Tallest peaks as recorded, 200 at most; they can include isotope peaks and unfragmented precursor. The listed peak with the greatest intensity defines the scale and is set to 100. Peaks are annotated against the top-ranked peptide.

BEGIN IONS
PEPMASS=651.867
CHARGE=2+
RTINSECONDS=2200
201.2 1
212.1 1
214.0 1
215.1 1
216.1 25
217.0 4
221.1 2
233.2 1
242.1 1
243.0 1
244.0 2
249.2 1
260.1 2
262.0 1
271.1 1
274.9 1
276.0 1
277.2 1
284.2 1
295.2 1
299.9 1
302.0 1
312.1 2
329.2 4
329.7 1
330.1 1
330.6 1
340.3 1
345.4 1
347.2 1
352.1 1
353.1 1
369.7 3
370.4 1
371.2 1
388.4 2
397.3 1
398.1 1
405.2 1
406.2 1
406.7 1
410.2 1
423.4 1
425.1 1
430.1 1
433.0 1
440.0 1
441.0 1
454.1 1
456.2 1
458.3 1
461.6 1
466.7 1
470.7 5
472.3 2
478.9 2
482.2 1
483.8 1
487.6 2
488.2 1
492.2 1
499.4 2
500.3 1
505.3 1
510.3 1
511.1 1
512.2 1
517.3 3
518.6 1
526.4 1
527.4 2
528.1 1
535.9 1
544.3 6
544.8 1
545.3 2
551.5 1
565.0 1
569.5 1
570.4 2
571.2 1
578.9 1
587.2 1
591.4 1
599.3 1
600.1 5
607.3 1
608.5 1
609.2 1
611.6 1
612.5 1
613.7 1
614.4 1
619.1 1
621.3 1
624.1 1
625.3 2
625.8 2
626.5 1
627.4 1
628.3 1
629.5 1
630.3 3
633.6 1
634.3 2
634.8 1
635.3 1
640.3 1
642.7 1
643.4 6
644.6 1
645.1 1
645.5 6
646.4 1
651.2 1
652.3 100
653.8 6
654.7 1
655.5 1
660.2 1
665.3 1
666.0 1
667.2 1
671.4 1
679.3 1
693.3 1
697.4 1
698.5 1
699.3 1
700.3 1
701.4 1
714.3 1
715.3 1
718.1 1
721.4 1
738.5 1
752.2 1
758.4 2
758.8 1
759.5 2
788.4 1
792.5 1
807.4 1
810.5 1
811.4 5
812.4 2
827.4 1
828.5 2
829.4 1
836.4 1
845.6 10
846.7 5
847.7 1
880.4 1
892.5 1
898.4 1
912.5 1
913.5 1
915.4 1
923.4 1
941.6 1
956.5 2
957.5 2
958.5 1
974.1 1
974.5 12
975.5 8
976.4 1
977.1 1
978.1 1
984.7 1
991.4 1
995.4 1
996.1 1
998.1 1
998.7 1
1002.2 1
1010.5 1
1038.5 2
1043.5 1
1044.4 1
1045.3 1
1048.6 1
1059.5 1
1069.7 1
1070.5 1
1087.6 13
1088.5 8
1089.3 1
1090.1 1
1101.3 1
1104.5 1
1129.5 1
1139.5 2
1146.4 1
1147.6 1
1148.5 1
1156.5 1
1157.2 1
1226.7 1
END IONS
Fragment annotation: 260.1 = y2 +LK, 388.4 = y3 +Q, 517.3 = y4 +E, 645.5 = y5 +K, 845.6 = y7 +SI, 974.5 = y8 +E, 1087.6 = y9 +I, 544.3 = y9(2+), 216.1 = b2 +SQ, 329.2 = b3 +I, 915.4 = b8, 1043.5 = b9 +Q, 499.4 = y4-H2O, 827.4 = y7-H2O, 828.5 = y7-NH3, 956.5 = y8-H2O, 312.1 = b3-NH3, 640.3 = b6-H2O, 898.4 = b8-NH3, 500.3 = y4-H2O+i, 646.4 = y5+i, 829.4 = y7-NH3+i, 846.7 = y7+i, 957.5 = y8-H2O+i, 975.5 = y8+i, 1088.5 = y9+i
Call: SQIESIKEQLK
Confidence: 0.99
Modified residues: none; Calculated mass: 1301.7191 Da; Backbone bonds with an ion: 7 of 10; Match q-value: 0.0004

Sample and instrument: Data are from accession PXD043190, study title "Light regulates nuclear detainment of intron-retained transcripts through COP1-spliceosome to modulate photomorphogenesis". The sample analysed here came from Arabidopsis thaliana. Conditions of this sample: genotype: DCS6 overexpression (YFP tag); treatment: immunoprecipitation bait DCS6 (YFP tag). Digested with trypsin. Acquisition details: instrument Orbitrap Fusion, fragmentation HCD. MS2 resolution: low (0.5 m/z tolerance).